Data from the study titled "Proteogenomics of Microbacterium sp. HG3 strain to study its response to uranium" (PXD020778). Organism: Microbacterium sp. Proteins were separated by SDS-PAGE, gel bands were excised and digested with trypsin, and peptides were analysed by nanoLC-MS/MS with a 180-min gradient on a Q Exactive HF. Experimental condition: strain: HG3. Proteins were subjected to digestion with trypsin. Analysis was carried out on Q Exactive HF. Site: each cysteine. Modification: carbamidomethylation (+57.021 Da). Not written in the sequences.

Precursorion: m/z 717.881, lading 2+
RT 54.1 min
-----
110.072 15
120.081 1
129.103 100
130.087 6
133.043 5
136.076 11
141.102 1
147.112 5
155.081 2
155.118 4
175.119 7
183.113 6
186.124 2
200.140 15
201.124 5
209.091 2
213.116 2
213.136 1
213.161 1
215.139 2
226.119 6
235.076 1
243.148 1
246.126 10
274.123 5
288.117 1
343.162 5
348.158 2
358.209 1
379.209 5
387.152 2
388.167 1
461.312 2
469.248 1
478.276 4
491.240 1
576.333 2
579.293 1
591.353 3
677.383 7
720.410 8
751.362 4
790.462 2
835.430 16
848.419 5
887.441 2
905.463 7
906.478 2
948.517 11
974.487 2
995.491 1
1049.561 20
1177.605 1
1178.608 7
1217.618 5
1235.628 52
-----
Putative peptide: AKGETIDEIVGFR
Reliability: very high, 99%
Not ruled out: nothing close
Mods: none
Formula: C63H103N17O21
Explained intensity: 41%
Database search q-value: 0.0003
Neutral mass: 1433.747 Da
Order taken from the database: A1-K2, E8-I9, G11-F12
Peaks accounted for:
Imm-F	120.081
y1	175.119
b2-NH3	183.113
internal KG	186.124
b2	200.140
internal IV	213.161
internal TI	215.139
internal GET	288.117
y3	379.209
y4	478.276
y6	720.410
y7	835.430
y8	948.517
y9	1049.561
y10	1178.608
y11-H2O	1217.618
y11	1235.628